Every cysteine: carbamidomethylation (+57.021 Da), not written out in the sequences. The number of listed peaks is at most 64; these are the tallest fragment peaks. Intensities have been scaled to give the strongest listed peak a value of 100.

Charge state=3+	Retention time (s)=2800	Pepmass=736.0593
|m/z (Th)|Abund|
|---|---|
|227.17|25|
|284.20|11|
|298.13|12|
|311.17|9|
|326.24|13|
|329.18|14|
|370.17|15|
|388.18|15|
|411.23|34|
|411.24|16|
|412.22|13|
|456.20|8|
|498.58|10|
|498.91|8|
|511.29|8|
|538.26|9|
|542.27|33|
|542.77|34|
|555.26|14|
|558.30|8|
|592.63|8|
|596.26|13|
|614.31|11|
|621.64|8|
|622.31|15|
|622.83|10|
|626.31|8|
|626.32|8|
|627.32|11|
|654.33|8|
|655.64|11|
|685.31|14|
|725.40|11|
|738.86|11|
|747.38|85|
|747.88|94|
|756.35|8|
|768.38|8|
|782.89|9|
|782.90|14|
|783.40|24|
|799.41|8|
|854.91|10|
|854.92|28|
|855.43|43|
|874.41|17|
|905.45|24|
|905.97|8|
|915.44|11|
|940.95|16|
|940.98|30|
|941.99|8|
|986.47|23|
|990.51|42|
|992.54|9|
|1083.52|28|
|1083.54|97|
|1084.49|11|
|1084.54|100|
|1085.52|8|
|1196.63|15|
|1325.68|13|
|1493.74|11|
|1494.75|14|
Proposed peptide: IIVATGSAPAEIPAFNVDHQR
Est. probability: 99%
PTMs: none | Elemental formula: C98H156N28O30 | Monoisotopic mass: 2205.1542 Da | Mass error: +0.8 ppm | Bond coverage: 14 of 20 | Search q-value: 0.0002 | Protein's organism: Candidatus Lokiarchaeum | Observed mass: 2205.156 Da | Residues the ladder does not order: G6-S7, P9-A10, D18-R21
Peak assignments:
227.17,b2
284.20,int. IVA
326.24,b3
411.23,int. PAEI
542.27,y9(2+)
542.77,y9(2+) M+1
555.26,y4
654.33,y5
738.86,y13-NH3(2+)
747.38,y13(2+)
747.88,y13(2+) M+1
768.38,y6
782.90,y14(2+)
854.92,y16(2+)
855.43,y16(2+) M+1
905.45,y17(2+)
915.44,y7
940.98,y18(2+)
986.47,y8
990.51,y19(2+)
992.54,b11-H2O
1083.54,y9
1084.54,y9 M+1
1196.63,y10
1325.68,y11
1493.74,y13
1494.75,y13 M+1

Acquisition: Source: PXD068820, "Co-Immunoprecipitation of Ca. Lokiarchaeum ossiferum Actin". The sample material stems from Candidatus Lokiarchaeum ossiferum. Sample details: material: formaldehyde-crosslinked cell lysate; treatment: IgG beads (control); extract: immunoprecipitation, on-bead digest. Digested with trypsin. MS instrument: timsTOF HT.